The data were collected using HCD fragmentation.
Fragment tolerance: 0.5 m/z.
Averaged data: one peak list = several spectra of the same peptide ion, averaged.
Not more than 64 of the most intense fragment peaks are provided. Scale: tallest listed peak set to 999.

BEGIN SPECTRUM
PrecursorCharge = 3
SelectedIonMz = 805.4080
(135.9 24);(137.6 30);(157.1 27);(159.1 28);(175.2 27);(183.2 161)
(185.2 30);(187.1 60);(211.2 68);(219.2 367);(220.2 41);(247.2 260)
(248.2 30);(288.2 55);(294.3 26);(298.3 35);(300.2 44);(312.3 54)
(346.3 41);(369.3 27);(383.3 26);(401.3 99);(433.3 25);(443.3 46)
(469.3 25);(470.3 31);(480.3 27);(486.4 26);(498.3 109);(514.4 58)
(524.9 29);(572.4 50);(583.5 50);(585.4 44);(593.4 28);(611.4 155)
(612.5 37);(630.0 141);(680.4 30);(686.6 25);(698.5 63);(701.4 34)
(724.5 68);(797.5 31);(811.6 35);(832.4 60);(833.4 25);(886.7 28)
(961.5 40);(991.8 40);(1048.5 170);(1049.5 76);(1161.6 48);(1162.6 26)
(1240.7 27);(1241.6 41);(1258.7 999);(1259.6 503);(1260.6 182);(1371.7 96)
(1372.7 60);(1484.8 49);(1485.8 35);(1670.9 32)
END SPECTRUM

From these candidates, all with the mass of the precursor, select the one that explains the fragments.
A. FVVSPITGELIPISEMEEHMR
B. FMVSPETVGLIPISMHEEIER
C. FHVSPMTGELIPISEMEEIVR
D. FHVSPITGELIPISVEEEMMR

A, which is FVVSPITGELIPISEMEEHMR. Matched b and y ion counts: 20 for A, 4 for B, 2 for C and 2 for D.

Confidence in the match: very strong, 99%
Peak labels: y1-H2O 157.1 | y1 175.2 | a2 219.2 | b2 247.2 | y2-H2O 288.2 | b3 346.3 | b8++ 401.3 | b4 433.3 | y3 443.3 | y8++ 524.9 | y4 572.4 | y10++ 630.0 | y11++ 686.6 | y5 701.4 | y6 832.4 | y6 iso1 833.4 | y15++ 886.7 | y7 961.5 | y17++ 991.8 | y8 1048.5 | y8 iso1 1049.5 | y9 1161.6 | y9 iso1 1162.6 | y10-NH3 1241.6 | y10 1258.7 | y10 iso1 1259.6 | y11 1371.7 | y11 iso1 1372.7 | y12 1484.8 | y12 iso1 1485.8 | y14 1670.9